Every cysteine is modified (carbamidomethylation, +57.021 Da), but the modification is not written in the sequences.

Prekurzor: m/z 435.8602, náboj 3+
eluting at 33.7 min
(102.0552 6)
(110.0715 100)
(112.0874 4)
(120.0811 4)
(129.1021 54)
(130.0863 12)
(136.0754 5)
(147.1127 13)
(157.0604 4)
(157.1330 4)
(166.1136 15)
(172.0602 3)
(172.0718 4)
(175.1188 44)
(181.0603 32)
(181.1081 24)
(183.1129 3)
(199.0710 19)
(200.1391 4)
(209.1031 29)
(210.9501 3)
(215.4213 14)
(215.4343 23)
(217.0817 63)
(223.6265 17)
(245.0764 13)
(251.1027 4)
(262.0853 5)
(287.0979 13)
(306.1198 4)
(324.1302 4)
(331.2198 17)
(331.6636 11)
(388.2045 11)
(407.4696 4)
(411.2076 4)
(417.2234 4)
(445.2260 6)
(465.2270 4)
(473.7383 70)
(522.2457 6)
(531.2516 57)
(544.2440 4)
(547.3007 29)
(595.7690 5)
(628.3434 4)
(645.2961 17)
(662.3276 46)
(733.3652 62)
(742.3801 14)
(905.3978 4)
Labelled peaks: 102.0552 -> imm(E), 112.0874 -> imm(R-NH3), 166.1136 -> y2++, 172.0718 -> internal-GN, 175.1188 -> y1, 217.0817 -> a2, 223.6265 -> y3++, 245.0764 -> b2, 287.0979 -> internal-DGN, 331.2198 -> y2, 331.6636 -> y5++, 388.2045 -> y6++, 445.2260 -> y7++, 465.2270 -> y8-NH3++, 473.7383 -> y8++, 522.2457 -> y9-H2O++, 531.2516 -> y9++, 544.2440 -> y4-NH3, 595.7690 -> y10++, 645.2961 -> y5-NH3
Ranked matches:
* DEDGNITDDRR: 99%
PTMs: none | Calculated mass: 1304.5593 Da | Mass error: -0.4 ppm | Explained intensity: 42% | Backbone bonds with an ion: 9 of 10 | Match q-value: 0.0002 | Residues the ladder does not order: T7-D8

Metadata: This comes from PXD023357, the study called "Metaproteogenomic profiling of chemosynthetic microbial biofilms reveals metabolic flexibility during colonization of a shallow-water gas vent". Recorded for this sample: organism: microbial mat metagenome (Epsilon- and Gammaproteobacteria); material: filamentous microbial biofilm; setting: shallow-water marine gas vent, about 3 m depth; extract: total protein, Laemmli buffer and urea, in-gel trypsin digest; method: label-free nanoLC-MS/MS, C18, Q Exactive HF, data-dependent acquisition. Digestion protease: trypsin.